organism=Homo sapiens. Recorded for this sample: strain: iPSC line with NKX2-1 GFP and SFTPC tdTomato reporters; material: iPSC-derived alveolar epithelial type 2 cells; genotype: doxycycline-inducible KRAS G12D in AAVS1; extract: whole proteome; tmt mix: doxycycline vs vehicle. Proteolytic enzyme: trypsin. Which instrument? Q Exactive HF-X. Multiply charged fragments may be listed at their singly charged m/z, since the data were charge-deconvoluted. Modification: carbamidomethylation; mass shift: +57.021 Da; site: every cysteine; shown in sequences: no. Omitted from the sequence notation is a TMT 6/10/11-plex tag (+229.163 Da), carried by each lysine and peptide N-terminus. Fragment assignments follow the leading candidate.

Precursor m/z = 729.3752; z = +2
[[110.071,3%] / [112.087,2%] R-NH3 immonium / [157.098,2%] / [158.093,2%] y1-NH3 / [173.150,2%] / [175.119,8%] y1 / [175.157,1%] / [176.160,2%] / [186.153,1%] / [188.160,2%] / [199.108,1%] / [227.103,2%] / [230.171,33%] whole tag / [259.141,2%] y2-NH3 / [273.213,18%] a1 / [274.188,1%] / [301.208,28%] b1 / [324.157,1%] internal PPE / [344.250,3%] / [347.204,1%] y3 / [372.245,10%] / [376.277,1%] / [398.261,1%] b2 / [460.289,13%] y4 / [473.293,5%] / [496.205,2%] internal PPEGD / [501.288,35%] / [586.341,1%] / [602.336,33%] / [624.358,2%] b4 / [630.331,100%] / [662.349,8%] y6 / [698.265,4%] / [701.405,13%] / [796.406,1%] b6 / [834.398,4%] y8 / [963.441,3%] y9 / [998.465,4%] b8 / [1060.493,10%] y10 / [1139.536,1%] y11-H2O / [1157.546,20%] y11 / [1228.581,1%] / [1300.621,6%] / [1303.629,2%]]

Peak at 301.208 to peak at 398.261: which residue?
The difference is 97.053, which corresponds to proline (P), residue mass 97.053.

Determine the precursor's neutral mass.
The calculation (m/z − 1.00728) × 2 returns 1456.736 Da.

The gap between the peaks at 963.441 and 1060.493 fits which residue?
Here the gap is 97.052, a match for proline (P) with its residue mass of 97.053.

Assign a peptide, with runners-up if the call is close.
* APPEGDSDLATR (0.99)

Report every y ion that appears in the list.
y1, y3, y4, y6, y8, y9, y10 and y11.

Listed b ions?
b1, b2, b4, b6 and b8.